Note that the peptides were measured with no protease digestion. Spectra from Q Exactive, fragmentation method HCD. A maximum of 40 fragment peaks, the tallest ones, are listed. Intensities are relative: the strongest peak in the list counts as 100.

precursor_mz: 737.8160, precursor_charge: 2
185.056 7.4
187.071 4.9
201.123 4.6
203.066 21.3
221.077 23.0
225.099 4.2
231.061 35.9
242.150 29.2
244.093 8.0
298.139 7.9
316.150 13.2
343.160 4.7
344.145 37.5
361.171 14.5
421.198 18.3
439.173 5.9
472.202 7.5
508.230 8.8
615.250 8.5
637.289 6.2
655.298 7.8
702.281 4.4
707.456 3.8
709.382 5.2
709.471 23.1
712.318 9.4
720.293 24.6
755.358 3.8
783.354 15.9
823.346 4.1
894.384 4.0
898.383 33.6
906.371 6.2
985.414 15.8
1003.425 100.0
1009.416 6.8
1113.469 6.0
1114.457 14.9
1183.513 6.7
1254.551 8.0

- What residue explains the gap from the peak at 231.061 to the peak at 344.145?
  It works out to 113.084, which fits leucine or isoleucine (L/I) (residue mass 113.084).

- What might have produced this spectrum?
  * DDLQPWHSFGADS 0.99

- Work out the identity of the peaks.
  187.071 int AD, 203.066 a_2, 221.077 y_2, 225.099 int HS, 231.061 b_2, 242.150 int LQ, 244.093 int GAD, 316.150 a_3, 344.145 b_3, 421.198 int PWH, 472.202 b_4, 508.230 int PWHS, 655.298 int PWHSF, 702.281 y_7-H2O, 712.318 int PWHSFG, 720.293 y_7, 906.371 y_8, 985.414 y_9-H2O, 1003.425 y_9, 1113.469 y_10-H2O, 1114.457 y_10-NH3, 1183.513 b_10, 1254.551 b_11

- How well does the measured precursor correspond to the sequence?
  The m/z should be 737.8153 in theory, so the error is +0.9 ppm.

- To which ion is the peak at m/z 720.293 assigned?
  Identity of m/z 720.293: y_7 - the last 7 residues (HSFGADS), charge 1+.

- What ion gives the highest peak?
  The peak at m/z 1003.425 is the ion y_9, which here means the last 9 residues (PWHSFGADS), charge 1+.

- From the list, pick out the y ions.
  y2, y7, y8 and y9.